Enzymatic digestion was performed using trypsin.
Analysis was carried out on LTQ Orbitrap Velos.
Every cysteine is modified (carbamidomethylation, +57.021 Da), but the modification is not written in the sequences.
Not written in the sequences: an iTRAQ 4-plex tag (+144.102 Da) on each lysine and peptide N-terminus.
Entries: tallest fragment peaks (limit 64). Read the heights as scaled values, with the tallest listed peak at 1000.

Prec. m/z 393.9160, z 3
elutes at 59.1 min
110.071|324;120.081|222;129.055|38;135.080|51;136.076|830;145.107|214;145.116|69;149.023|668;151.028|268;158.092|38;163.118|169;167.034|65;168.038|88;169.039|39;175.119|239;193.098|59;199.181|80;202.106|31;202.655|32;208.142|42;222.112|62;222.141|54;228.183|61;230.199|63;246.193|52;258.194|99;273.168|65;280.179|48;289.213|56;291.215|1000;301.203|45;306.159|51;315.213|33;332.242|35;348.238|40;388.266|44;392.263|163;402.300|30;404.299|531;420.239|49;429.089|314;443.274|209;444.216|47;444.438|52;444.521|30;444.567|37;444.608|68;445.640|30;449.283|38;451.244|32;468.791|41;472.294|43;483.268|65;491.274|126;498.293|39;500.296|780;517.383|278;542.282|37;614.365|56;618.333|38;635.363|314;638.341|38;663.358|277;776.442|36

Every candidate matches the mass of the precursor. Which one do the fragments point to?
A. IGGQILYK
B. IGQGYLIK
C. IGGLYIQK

B, i.e. IGQGYLIK. The matched b and y ions number 4 for A, 10 for B and 3 for C.

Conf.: 0.99
Fragment annotation:
136.076 → Y immonium
145.107 → intact tag
202.655 → y_2 2+
230.199 → a_1
258.194 → b_1
291.215 → y_1
315.213 → b_2
404.299 → y_2
443.274 → b_3
472.294 → a_4
483.268 → b_4-NH3
500.296 → b_4
517.383 → y_3
635.363 → a_5
663.358 → b_5
776.442 → b_6